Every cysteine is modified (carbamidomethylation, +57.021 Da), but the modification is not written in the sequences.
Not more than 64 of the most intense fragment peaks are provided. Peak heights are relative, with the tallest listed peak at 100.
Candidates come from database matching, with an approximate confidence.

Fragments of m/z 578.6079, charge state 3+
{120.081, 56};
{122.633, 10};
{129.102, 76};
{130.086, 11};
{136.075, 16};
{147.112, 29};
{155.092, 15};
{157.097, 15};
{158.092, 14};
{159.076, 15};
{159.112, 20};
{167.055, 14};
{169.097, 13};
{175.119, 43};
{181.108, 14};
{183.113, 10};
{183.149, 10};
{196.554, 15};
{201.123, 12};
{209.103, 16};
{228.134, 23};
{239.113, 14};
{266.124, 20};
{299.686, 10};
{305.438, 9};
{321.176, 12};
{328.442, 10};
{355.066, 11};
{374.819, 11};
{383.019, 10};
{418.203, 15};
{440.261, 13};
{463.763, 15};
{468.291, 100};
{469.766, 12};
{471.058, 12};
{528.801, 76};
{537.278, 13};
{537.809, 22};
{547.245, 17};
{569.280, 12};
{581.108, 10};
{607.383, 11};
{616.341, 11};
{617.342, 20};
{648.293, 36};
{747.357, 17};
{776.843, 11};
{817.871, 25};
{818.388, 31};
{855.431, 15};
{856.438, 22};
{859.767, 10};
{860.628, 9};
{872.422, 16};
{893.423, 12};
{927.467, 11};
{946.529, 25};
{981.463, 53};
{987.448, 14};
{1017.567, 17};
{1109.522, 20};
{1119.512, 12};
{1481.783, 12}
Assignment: VSAETHQYAVTEQDR, probability 99%
Modified residues: none | Formula: C72H112N22O28 | Monoisotopic mass: 1732.8016 Da | Share of listed intensity explained: 24% | Bond coverage: 8 of 14 | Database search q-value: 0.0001 | Protein match: Endoplasmic reticulum-Golgi intermediate compartment protein (ERGIC2, A0A671XR95) | Residues: 261-275 | Residues whose order the peaks leave open: S2-H6, Y8-A9, Q13-D14
Assigned peaks:
  175.12 y1
  418.20 y3
  547.25 y4
  648.29 y5
  747.36 y6
  981.46 y8
  1109.52 y9
  817.87 y14²⁺
  987.45 b9
  158.09 y1-NH3
  169.10 b2-H2O
  159.11 a2
  136.08 immonium Y

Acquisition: Organism of origin: Sparus aurata. Sample details: material: liver; trial: overcrowding; time: 54 days. The peptides result from digestion with trypsin. Note that the instrument was Q Exactive.